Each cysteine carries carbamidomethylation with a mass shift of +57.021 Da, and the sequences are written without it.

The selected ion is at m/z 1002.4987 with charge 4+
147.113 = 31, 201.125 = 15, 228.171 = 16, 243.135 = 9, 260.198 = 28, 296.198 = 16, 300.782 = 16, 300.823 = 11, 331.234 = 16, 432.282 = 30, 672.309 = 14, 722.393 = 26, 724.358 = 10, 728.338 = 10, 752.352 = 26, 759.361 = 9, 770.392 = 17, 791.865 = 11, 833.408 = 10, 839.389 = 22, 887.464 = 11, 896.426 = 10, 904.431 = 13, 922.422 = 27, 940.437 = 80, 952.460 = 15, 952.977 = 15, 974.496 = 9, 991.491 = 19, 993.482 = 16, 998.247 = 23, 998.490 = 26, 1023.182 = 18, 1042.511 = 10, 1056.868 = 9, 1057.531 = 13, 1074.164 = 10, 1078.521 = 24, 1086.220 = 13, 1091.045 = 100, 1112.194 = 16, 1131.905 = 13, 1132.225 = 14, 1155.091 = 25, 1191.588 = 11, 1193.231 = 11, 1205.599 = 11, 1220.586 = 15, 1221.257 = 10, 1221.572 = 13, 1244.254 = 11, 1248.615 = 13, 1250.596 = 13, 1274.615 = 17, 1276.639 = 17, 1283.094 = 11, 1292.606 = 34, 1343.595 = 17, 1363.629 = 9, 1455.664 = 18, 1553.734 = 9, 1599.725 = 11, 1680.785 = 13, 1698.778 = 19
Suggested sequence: LSLEGDHSTPPSAYGSVKPYTNFDAERDALNIETAIK (confidence 90%)
Mods: none; Cleavages seen: 17 of 36; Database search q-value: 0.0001; From protein: Annexin A2 (Anxa2, Q07936); Protein positions: 11-47; Taxon: Rattus norvegicus; Measured neutral mass: 4005.966 Da; Order not shown by the fragments: L1-S2, L3-H7, P10-S12, G15-S16, Y20-D24, A25-A29, L30-E33
Labelled peaks:
147.113 = 31 [y(1)], 201.125 = 15 [b(2)], 228.171 = 16 [int(VK)], 243.135 = 9 [int(LE)], 260.198 = 28 [y(2)], 296.198 = 16 [b(3)-H2O], 300.782 = 16 [?], 300.823 = 11 [?], 331.234 = 16 [y(3)], 432.282 = 30 [y(4)], 672.309 = 14 [?], 722.393 = 26 [y(13)²⁺], 724.358 = 10 [a(7)], 728.338 = 10 [b(14)²⁺], 752.352 = 26 [b(7)], 759.361 = 9 [?], 770.392 = 17 [y(20)³⁺], 791.865 = 11 [?], 833.408 = 10 [?], 839.389 = 22 [b(8)], 887.464 = 11 [?], 896.426 = 10 [?], 904.431 = 13 [?], 922.422 = 27 [b(9)-H2O], 940.437 = 80 [b(9)], 952.460 = 15 [y(17)-NH3²⁺], 952.977 = 15 [?], 974.496 = 9 [?], 991.491 = 19 [?], 993.482 = 16 [?], 998.247 = 23 [p-NH3⁴⁺], 998.490 = 26 [p-NH3⁴⁺ iso1], 1023.182 = 18 [y(28)³⁺], 1042.511 = 10 [y(18)²⁺], 1056.868 = 9 [y(29)³⁺], 1057.531 = 13 [?], 1074.164 = 10 [?], 1078.521 = 24 [?], 1086.220 = 13 [?], 1091.045 = 100 [y(19)²⁺], 1112.194 = 16 [?], 1131.905 = 13 [?], 1132.225 = 14 [?], 1155.091 = 25 [y(20)²⁺], 1191.588 = 11 [?], 1193.231 = 11 [?], 1205.599 = 11 [?], 1220.586 = 15 [?], 1221.257 = 10 [?], 1221.572 = 13 [b(12)], 1244.254 = 11 [?], 1248.615 = 13 [?], 1250.596 = 13 [?], 1274.615 = 17 [b(13)-H2O], 1276.639 = 17 [y(23)²⁺], 1283.094 = 11 [?], 1292.606 = 34 [b(13)], 1343.595 = 17 [?], 1363.629 = 9 [?], 1455.664 = 18 [b(14)], 1553.734 = 9 [b(29)²⁺], 1599.725 = 11 [b(16)], 1680.785 = 13 [b(17)-H2O], 1698.778 = 19 [b(17)]

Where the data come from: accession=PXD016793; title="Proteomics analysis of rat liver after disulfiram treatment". In terms of species, the sample is from Rattus norvegicus. Conditions of this sample: strain: Sprague-Dawley; material: liver; treatment: disulfiram; dose: 100 mg/kg body weight; medium: standard diet; time: 12 weeks. The protease used was trypsin. The mass spectrometer used was Q Exactive, with HCD as the fragmentation method.